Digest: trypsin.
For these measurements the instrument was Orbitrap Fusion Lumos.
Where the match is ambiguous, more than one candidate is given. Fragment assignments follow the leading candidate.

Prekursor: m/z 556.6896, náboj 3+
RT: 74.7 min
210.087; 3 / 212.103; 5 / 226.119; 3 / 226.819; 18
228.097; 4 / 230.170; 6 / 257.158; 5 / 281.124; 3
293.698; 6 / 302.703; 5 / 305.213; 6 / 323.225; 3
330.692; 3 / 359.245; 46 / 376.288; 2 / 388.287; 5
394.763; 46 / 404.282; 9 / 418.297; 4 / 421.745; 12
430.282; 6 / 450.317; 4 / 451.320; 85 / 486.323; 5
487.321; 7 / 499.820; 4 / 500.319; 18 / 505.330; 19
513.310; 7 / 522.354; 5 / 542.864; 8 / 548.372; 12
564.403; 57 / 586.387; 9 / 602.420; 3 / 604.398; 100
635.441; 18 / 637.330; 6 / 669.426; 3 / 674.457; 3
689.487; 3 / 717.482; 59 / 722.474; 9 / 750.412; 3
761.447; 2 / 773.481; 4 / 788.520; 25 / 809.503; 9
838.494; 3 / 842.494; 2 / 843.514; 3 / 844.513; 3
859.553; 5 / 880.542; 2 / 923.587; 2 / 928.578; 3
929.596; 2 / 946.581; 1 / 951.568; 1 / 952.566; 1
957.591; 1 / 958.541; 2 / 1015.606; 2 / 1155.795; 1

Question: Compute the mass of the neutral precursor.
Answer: It comes to 1667.047 Da, via (m/z − 1.00728) × 3.

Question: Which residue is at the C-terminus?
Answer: Lysine (K).

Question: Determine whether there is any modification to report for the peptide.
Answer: Yes, it is modified: a TMTpro tag on the N-terminus and a TMTpro tag on K11.

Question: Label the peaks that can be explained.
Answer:
ion	m/z
tag ion	305.213
a1	376.288
b1	404.282
y1	451.320
b2-H2O	487.321
b2	505.330
y2	564.403
b3-H2O	586.387
b3	604.398
y3	635.441
a4	689.487
b4	717.482
y4	722.474
b5	788.520
y5	809.503
b6	859.553
y6	880.542
b7-H2O	928.578
b7	946.581
b8-H2O	1015.606

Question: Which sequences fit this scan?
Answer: (+304.21)-VTVLAASSALK(+304.21) (firm, 99%)

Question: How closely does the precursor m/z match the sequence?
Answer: Computed m/z 556.6899, giving -0.5 ppm error.

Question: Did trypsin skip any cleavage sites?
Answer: Missed sites: 0.

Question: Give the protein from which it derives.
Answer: Putative glycosyltransferase (capM1, Q6MPX6), residues 46 to 56.